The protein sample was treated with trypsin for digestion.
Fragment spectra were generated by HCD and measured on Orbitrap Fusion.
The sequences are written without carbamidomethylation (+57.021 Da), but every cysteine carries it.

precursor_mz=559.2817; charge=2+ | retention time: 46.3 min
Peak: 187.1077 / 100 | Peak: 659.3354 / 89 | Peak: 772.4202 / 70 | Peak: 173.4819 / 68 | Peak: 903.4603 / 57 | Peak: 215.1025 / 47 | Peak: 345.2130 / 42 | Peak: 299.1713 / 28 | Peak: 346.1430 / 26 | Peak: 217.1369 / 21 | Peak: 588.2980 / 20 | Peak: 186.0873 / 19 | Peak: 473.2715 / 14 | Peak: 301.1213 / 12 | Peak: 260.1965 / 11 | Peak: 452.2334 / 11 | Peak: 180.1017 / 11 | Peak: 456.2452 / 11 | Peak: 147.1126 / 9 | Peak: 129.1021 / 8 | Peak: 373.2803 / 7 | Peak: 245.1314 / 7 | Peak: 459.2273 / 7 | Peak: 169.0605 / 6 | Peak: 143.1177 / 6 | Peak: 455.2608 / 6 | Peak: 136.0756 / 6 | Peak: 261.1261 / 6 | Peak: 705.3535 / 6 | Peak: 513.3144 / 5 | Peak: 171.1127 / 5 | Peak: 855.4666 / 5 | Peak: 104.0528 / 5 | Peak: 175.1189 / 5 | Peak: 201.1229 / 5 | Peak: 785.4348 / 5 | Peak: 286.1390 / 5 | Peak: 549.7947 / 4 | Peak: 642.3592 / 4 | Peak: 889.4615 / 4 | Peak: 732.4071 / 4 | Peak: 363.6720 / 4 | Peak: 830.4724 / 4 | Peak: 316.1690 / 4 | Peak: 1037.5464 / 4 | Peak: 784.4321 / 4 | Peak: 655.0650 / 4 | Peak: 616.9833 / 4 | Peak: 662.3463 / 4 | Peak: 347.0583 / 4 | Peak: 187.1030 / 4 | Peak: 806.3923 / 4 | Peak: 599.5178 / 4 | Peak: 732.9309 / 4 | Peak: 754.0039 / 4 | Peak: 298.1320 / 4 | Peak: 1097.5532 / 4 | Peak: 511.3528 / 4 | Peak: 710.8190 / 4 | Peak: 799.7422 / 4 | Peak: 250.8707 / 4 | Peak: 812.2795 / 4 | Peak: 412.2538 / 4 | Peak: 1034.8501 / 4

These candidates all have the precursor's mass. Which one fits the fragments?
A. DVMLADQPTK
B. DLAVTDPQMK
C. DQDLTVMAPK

The answer is A, DVMLADQPTK. Count of matched b and y ions: 11 for A, 2 for B and 1 for C.

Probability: 99%
Peak assignments: 104.0528 [imm. M]; 129.1021 [y1-H2O]; 147.1126 [y1]; 187.1077 [a2]; 215.1025 [b2]; 217.1369 [internal ML-CO]; 245.1314 [internal ML]; 286.1390 [y5-NH3^2]; 316.1690 [internal MLA]; 345.2130 [y3]; 346.1430 [b3]; 452.2334 [y8^2]; 455.2608 [y4-H2O]; 456.2452 [y4-NH3]; 459.2273 [b4]; 473.2715 [y4]; 588.2980 [y5]; 659.3354 [y6]; 772.4202 [y7]; 903.4603 [y8]